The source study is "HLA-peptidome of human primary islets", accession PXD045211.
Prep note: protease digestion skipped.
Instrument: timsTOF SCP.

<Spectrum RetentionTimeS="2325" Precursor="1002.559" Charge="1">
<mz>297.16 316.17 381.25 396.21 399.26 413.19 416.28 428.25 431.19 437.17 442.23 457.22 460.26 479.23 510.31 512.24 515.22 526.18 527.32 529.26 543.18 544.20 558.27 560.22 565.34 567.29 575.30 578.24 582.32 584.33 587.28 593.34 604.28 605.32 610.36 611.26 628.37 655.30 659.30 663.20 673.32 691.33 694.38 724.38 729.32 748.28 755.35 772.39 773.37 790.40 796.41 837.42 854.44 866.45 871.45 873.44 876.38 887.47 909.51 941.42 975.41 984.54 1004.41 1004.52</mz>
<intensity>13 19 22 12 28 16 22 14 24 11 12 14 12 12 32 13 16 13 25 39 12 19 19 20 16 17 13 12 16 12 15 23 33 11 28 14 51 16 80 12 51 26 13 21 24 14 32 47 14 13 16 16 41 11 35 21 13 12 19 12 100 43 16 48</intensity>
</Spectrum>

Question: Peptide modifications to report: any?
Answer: No, there is none to report.

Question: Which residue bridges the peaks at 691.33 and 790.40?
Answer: It works out to 99.07, which fits valine (V) (residue mass 99.07).

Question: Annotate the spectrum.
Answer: 604.28 -> y5; 691.33 -> y6; 790.40 -> y7; 399.26 -> b4; 527.32 -> b5; 628.37 -> b6; 871.45 -> b8; 587.28 -> y5-NH3; 673.32 -> y6-H2O; 772.39 -> y7-H2O; 773.37 -> y7-NH3; 381.25 -> b4-H2O; 510.31 -> b5-NH3; 610.36 -> b6-H2O; 724.38 -> b7-H2O; 854.44 -> b8-NH3; 984.54 -> p-H2O; 428.25 -> internal LVSQ; 431.19 -> internal SQTN

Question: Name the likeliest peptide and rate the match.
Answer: VLVSQTNEL (confidence 99%)

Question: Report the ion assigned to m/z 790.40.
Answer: Peak m/z 790.40 -> y7: the last 7 residues (VSQTNEL), charge 1+.

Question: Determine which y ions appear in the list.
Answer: y5, y6 and y7.

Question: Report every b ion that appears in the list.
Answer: b4, b5, b6 and b8.

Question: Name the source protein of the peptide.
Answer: Transcription factor 20 (TCF20, Q9UGU0), residues 790 to 798.